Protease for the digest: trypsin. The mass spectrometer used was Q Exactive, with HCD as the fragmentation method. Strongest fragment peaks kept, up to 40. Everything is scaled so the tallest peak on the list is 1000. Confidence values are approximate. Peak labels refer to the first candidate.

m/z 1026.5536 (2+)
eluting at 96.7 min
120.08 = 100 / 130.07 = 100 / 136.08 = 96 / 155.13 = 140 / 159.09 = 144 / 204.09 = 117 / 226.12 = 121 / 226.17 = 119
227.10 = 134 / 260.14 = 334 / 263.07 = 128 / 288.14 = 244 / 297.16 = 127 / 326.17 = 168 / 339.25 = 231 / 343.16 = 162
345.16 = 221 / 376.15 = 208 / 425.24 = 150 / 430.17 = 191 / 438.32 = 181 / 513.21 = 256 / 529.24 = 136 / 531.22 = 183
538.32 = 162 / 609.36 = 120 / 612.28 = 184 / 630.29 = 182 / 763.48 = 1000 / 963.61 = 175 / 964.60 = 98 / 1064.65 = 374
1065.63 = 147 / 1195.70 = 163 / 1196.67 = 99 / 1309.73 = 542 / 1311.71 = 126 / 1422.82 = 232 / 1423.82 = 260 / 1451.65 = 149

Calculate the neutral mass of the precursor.
Neutral mass: 2051.093 Da; formula: (m/z − 1.00728) × 2.

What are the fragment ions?
  155.13 y1
  226.17 y2
  339.25 y3
  438.32 y4
  763.48 y7
  963.61 y9
  1064.65 y10
  1309.73 y12
  1422.82 y13
  288.14 b2
  345.16 b3
  531.22 b5
  630.29 b6
  513.21 b5-H2O
  612.28 b6-H2O
  260.14 a2
  227.10 int(PE)
  326.17 int(VPE)
  343.16 int(GADV)
  425.24 int(VPEV)
  430.17 int(WGAD)
  538.32 int(PEVVL)
  609.36 int(PEVVLA)
  159.09 Imm-W
  1423.82 y13 iso1

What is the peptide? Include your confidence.
TWGADVINMTTVPEVVLAK(+8) - 99%

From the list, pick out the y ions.
y1, y2, y3, y4, y7, y9, y10, y12 and y13.

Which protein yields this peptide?
S-methyl-5'-thioadenosine phosphorylase (MTAP, Q13126), residues 188 to 206.